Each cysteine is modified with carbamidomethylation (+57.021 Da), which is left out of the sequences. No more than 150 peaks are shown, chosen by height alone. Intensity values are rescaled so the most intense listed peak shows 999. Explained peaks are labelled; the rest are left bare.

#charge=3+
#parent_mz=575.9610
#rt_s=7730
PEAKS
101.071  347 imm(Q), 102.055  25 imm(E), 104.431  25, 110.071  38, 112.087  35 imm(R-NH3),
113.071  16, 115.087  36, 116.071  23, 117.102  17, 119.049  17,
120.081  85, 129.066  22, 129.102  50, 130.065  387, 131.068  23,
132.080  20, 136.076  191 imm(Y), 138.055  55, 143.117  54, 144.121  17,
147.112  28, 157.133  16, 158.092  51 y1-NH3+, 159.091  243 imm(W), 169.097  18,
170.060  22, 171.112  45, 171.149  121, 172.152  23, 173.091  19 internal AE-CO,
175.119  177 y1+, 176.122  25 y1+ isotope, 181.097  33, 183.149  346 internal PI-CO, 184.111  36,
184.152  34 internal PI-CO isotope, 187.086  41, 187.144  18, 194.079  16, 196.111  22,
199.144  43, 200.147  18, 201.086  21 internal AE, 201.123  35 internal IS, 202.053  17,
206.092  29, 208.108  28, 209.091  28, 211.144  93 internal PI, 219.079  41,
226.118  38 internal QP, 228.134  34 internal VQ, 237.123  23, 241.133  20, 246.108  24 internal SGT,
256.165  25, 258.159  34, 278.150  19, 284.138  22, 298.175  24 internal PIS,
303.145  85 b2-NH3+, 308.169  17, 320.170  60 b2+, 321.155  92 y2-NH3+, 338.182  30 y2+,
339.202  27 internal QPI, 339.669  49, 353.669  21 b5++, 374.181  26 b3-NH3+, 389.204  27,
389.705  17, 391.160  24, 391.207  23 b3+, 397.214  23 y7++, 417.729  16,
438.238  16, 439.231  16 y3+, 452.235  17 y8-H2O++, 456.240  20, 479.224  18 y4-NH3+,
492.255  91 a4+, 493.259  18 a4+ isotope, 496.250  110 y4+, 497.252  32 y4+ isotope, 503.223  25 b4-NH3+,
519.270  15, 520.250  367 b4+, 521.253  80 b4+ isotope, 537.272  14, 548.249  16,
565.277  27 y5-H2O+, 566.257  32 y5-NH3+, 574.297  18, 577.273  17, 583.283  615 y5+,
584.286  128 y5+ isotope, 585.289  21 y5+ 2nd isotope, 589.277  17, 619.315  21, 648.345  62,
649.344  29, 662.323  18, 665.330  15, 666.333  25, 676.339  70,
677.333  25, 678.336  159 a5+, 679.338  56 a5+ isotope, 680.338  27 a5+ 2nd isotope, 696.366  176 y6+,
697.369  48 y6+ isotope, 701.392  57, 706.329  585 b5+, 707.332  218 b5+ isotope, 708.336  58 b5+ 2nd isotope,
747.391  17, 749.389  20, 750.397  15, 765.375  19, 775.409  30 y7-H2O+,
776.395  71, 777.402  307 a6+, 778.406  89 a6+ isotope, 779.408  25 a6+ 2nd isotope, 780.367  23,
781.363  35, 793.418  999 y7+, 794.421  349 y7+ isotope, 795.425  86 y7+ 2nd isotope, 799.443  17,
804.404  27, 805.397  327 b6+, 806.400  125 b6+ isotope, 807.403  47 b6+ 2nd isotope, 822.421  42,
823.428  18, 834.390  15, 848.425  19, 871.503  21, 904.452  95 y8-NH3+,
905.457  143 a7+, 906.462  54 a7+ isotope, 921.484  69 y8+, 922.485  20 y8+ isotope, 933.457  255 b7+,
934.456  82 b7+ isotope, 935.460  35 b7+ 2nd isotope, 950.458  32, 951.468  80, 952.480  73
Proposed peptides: {"YRAEWVQPISGTYR": "99%"}
Modified residues: none; Monoisotopic mass: 1724.8635 Da; Matched intensity: 74%; Source protein: Glutathione hydrolase proenzyme (ggt_1, A0ABR4RG73); Protein positions: 240-253

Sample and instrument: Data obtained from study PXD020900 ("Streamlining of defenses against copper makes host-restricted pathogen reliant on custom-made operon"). In terms of species, the sample is from Bordetella bronchiseptica. Sample conditions: material: cells; medium: Stainer-Scholte medium. The digestion used trypsin. Instrument | Q Exactive.